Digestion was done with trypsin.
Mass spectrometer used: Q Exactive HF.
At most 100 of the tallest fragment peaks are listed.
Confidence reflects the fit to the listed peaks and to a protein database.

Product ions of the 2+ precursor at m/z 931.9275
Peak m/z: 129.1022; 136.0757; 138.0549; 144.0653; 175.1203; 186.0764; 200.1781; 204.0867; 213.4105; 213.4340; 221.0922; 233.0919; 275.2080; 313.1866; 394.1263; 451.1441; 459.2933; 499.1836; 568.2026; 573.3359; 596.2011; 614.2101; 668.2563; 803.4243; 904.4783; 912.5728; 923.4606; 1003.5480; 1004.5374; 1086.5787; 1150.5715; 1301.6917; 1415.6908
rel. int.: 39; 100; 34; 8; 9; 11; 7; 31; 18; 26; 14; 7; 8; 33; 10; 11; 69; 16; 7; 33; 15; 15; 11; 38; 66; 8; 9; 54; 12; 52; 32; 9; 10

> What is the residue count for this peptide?
It contains 16 residues.

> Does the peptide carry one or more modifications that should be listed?
Yes; oxidation on M7.

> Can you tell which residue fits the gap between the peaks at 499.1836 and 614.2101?
They sit 115.0265 apart, and that matches aspartate (D) (residue mass 115.0269).

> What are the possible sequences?
YGYDDVM[+15.9949]VTTENPSKK - 99%

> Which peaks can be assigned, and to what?
129.1022: y1-H2O; 136.0757: immonium Y; 221.0922: b2; 275.2080: y2; 313.1866: PSK internal; 394.1263: YDD internal; 451.1441: GYDD internal; 459.2933: y4; 499.1836: b4; 573.3359: y5; 596.2011: b5-H2O; 614.2101: b5; 803.4243: y7; 904.4783: y8; 1003.5480: y9; 1086.5787: y10-CH4SO; 1150.5715: y10

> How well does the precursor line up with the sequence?
Expected m/z 931.9275; deviation 0.0 ppm.

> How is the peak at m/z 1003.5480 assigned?
The identity of the m/z 1003.5480 peak is y9: the last 9 residues (VTTENPSKK), charge 1+.

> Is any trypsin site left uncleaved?
1 in total, after K15.